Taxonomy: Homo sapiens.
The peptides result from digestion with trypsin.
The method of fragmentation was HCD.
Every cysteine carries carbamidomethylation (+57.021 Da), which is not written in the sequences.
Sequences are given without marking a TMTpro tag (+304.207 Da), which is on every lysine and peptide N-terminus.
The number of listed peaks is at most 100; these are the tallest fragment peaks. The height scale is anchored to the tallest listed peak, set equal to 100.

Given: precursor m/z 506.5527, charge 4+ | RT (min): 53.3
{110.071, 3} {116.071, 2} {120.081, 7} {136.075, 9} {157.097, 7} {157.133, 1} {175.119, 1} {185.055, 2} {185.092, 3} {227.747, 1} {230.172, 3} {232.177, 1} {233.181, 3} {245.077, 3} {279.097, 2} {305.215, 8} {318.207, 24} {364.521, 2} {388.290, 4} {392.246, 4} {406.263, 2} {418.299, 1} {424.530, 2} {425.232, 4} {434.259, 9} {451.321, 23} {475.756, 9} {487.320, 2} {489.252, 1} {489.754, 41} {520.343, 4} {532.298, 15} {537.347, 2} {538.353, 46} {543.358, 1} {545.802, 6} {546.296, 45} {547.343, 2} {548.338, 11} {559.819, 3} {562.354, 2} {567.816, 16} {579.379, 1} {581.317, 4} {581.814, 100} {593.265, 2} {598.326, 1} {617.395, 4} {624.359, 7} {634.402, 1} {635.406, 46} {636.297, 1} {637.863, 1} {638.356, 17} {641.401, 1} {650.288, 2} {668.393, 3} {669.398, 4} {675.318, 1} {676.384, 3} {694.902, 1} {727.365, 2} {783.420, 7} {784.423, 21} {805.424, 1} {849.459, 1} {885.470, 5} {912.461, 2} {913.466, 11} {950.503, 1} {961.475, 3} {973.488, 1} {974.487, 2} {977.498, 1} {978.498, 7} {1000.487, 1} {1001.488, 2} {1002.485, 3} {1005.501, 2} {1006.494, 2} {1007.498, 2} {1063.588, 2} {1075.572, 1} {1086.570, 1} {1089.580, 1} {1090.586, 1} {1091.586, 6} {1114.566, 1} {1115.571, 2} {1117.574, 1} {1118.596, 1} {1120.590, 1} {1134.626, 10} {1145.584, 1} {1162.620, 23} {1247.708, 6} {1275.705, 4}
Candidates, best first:
1) RVCEEIAIIPSK | 99%
Modified residues: only the fixed ones
Formula: C77[13C]14H157N19[15N]4O25S
Explained intensity: 65%
Backbone bonds with an ion: 8 of 11
Protein match: Small ribosomal subunit protein eS17 (RPS17, P08708)
Residues: 33-44
Organism: Homo sapiens
Neutral mass: 2022.182 Da
Matched peaks: y1+ 451.321 | y2+ 538.353 | y3+ 635.406 | y3++ 318.207 | b4+ 849.459 | b4++ 425.232 | b5+ 978.498 | b5++ 489.754 | b6+ 1091.586 | b6++ 546.296 | b7+ 1162.620 | b7++ 581.814 | b8+ 1275.705 | b8++ 638.356 | b9++ 694.902 | y2-H2O+ 520.343 | y3-H2O+ 617.395 | b2-NH3+ 543.358 | b5-NH3+ 961.475 | a5+ 950.503 | a6+ 1063.588 | a7+ 1134.626 | a8+ 1247.708 | int PS-CO 157.097 | int PS 185.092 | whole tag 305.215